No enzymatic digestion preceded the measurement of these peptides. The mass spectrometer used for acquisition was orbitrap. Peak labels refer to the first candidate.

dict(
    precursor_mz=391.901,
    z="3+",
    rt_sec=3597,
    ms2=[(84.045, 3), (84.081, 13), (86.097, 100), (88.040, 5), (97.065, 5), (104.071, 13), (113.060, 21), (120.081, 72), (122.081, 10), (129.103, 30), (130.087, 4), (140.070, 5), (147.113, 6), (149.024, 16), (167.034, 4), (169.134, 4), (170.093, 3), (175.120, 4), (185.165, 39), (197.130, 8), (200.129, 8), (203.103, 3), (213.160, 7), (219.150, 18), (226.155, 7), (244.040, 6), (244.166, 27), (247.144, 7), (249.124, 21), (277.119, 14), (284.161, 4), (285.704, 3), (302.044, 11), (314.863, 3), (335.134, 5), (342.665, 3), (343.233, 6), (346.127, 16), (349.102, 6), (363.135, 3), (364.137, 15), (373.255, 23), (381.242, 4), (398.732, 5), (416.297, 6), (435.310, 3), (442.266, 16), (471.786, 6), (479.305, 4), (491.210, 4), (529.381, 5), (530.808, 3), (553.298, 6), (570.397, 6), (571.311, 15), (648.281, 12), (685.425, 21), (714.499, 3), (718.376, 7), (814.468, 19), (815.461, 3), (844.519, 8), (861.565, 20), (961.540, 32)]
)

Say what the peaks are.
147.11 y1; 244.17 y2; 343.23 y3; 570.40 y5; 285.70 y5²⁺; 685.43 y6; 814.47 y7; 961.54 y8; 530.81 y9²⁺; 213.16 b2; 129.10 y1-H2O; 130.09 y1-NH3; 226.16 y2-H2O; 398.73 y7-H2O²⁺; 185.17 a2; 169.13 int(VP-CO); 197.13 int(VP); 219.15 int(VF-CO); 247.14 int(VF); 249.12 int(FE-CO); 277.12 int(FE); 442.27 int(DVKV); 84.05 Imm-E-H2O; 84.08 Imm-K-NH3; 86.10 Imm-L/I; 88.04 Imm-D; 120.08 Imm-F

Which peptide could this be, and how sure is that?
  IVFEDVKVPK: 99%

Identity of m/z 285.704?
The ion at m/z 285.704 is y5²⁺, corresponding to the last 5 residues (VKVPK), charge 2+.